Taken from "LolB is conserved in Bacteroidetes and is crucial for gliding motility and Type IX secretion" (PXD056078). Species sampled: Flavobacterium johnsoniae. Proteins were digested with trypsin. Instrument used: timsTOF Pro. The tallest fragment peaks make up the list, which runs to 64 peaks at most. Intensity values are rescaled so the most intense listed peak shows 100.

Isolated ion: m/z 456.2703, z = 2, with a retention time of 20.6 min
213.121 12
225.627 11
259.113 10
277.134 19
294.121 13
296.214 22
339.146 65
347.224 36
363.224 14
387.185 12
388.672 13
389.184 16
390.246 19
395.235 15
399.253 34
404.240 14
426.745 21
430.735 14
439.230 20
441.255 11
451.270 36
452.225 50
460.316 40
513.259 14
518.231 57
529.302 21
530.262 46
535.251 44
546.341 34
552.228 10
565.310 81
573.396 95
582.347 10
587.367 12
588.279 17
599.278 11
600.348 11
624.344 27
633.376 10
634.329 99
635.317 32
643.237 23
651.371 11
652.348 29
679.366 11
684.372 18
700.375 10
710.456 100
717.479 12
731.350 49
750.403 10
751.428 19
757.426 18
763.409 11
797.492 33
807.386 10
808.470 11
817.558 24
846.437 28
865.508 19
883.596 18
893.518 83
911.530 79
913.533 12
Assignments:
m/z 347.22: y3
m/z 460.32: y4
m/z 573.40: y5
m/z 710.46: y6
m/z 797.49: y7
m/z 399.25: y7^2+
m/z 339.15: b3
m/z 452.23: b4
m/z 565.31: b5
m/z 652.35: b6
m/z 390.25: y7-H2O^2+
m/z 634.33: b6-H2O
m/z 635.32: b6-NH3
m/z 624.34: a6
m/z 911.53: precursor
m/z 451.27: int(SHLL)
Possible peptides:
1. NSHLLSIK, probability 0.99
Modifications: none; Molecular formula: C40H70N12O12; Monoisotopic mass: 910.5236 Da; Intensity explained: 48%; Bond coverage: 6 of 7; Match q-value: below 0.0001; Residues whose order the peaks leave open: I7-K8